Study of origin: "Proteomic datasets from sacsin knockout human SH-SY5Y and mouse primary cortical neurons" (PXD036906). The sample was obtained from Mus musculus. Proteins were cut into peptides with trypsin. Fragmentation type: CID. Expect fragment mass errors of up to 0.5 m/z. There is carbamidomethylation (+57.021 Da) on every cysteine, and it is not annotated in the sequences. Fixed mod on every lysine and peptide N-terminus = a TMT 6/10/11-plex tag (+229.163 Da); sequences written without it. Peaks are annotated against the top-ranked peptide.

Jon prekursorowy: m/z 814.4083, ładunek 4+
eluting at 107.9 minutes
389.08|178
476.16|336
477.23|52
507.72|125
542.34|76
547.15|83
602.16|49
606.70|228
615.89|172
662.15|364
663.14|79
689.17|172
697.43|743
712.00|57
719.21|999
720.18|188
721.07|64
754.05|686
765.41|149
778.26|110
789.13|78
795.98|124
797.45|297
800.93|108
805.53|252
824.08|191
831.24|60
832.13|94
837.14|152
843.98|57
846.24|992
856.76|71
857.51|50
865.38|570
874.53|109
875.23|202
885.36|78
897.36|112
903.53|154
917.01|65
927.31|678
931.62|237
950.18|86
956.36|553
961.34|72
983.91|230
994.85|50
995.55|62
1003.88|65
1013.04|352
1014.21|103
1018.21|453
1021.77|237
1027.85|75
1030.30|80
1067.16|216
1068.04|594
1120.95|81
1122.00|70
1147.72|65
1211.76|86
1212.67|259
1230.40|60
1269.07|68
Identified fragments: y3 +TLR = 389.08, y4 +S = 476.16, y5 +A = 547.15, y6 +D = 662.15, y7 +G = 719.21, y14^2+ = 795.98, y15^2+ +A = 831.24, y16^2+ +S = 875.23, y17^2+ +I = 931.62, y18^2+ +Y = 1013.04, y20^2+ +SE = 1120.95, b3 +VLC = 602.16, b4 +S = 689.17, b6 +PV = 885.36, b7^2+ +E = 507.72, b9 +SE = 1230.40, b10^2+ +Y = 697.43, b12^2+ +IS = 797.45, b14^2+ +AE = 897.36, b16^2+ +QI = 1018.21, b17^2+ +V = 1068.04, b18^2+ +C = 1147.72, y18-H2O^2+ = 1003.88, y4 iso1 = 477.23, y6 iso1 = 663.14, y7 iso1 = 720.18
Top candidate: VLCSPVESEYISAEQIVCEIGDASTLR
How sure: very high, 99%
PTMs: only the fixed ones
Calculated mass: 3253.6049 Da
Mass error: -0.3 ppm
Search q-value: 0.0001
From protein: Plexin-A1 (Plxna1, P70206)
Location: 903-929
Observed mass: 3253.604 Da
Residues whose order the peaks leave open: V1-C3, P5-V6, S8-E9, Q15-I16, E19-I20, T25-R27